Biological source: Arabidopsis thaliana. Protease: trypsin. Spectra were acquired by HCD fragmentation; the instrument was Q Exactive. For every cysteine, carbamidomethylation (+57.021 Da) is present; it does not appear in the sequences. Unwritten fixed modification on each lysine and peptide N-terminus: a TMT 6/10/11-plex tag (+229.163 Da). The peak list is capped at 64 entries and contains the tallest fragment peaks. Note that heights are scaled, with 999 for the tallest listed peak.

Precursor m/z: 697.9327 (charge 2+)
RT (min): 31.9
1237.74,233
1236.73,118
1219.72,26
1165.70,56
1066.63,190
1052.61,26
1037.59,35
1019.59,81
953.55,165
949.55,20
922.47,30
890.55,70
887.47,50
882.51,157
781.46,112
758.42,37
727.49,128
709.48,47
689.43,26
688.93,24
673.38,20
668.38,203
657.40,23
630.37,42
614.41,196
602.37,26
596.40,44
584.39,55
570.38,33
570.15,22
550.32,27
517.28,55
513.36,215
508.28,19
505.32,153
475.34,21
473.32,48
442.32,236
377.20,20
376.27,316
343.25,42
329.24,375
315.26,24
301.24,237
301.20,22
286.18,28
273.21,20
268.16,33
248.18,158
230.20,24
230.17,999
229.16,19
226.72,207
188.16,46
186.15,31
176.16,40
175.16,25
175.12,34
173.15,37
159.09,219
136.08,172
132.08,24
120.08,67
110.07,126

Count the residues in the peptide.
Length: 8 residues.

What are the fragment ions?
376.27  y1
505.32  y2
668.38  y3
781.46  y4
882.51  y5
953.55  y6
1066.63  y7
329.24  b1
442.32  b2
513.36  b3
614.41  b4
727.49  b5
890.55  b6
1019.59  b7
596.40  b4-H2O
709.48  b5-H2O
301.24  a1
688.93  precursor-H2O^2
689.43  precursor-NH3^2
268.16  int(LAT-H2O)
286.18  int(LAT)
136.08  immonium Y
230.17  cleaved tag

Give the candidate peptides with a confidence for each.
VLATLYEK
Posterior probability: 99%

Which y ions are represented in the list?
y1, y2, y3, y4, y5, y6 and y7.

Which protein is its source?
Glutathione S-transferase F8, chloroplastic (GSTF8, Q96266), residues 66 to 73; number of other genes with the same peptide: 4.